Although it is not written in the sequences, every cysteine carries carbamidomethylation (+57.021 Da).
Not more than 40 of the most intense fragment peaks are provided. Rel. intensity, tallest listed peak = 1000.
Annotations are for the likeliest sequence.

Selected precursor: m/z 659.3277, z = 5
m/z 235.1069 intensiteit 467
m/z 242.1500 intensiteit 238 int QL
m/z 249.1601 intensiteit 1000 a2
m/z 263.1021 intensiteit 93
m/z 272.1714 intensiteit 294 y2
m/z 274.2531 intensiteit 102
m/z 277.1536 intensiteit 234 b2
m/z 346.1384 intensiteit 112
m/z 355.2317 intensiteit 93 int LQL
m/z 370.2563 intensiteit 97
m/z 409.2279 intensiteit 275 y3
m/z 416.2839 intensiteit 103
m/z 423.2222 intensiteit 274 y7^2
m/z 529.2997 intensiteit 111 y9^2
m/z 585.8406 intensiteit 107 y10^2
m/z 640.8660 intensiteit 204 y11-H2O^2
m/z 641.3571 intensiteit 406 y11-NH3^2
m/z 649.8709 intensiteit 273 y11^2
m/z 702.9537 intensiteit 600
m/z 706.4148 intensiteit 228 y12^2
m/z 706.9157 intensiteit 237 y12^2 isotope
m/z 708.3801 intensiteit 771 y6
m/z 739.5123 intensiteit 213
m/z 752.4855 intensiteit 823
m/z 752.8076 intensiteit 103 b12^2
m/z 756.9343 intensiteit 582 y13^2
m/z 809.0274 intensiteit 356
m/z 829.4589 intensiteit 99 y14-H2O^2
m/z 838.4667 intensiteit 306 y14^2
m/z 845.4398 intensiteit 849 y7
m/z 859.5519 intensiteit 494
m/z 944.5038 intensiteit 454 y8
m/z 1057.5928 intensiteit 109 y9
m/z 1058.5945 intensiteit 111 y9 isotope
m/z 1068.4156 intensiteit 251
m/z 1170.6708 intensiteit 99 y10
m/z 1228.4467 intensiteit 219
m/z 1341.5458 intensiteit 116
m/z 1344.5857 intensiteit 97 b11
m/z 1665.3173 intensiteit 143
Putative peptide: YIDSNEDHQLECLYTLQLLVHGLEHPR [secure, 99%]
Modified residues: only the fixed ones
Share of listed intensity explained: 64%
Measured neutral mass: 3291.602 Da

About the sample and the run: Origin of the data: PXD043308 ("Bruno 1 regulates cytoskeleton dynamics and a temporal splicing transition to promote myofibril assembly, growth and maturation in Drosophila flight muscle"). Origin (species): Drosophila melanogaster. Sample details: material: flight muscle. Enzymatic digestion was performed using trypsin. MS/MS on Q Exactive HF, fragmentation by HCD.